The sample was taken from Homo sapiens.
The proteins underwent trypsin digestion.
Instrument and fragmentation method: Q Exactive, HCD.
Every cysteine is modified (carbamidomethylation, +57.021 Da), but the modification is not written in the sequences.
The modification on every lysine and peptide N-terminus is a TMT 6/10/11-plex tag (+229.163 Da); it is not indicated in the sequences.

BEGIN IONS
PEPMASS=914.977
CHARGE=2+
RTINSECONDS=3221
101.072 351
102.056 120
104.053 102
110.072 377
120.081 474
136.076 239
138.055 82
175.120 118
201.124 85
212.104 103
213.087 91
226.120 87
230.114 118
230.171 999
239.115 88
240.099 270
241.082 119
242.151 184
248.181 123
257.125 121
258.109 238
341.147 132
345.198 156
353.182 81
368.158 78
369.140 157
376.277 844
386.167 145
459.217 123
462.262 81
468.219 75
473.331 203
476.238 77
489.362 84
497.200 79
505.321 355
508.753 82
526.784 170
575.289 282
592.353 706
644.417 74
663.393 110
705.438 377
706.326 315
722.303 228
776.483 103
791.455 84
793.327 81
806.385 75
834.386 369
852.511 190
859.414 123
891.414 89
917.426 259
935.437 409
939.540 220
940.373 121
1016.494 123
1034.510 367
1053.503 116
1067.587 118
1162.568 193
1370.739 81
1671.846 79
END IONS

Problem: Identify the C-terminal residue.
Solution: Lysine (K).

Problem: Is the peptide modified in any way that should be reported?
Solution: Negative.

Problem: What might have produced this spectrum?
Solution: DMMDAFILSAEK, probability 0.90

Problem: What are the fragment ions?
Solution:
m/z 376.277: y1 +K
m/z 505.321: y2 +E
m/z 663.393: y4 +SA
m/z 776.483: y5 +L
m/z 345.198: b1 +D
m/z 476.238: b2 +M
m/z 722.303: b4 +MD
m/z 793.327: b5 +A
m/z 1053.503: b7 +FI
m/z 102.056: imm. E
m/z 104.053: imm. M
m/z 120.081: imm. F
m/z 230.171: cleaved tag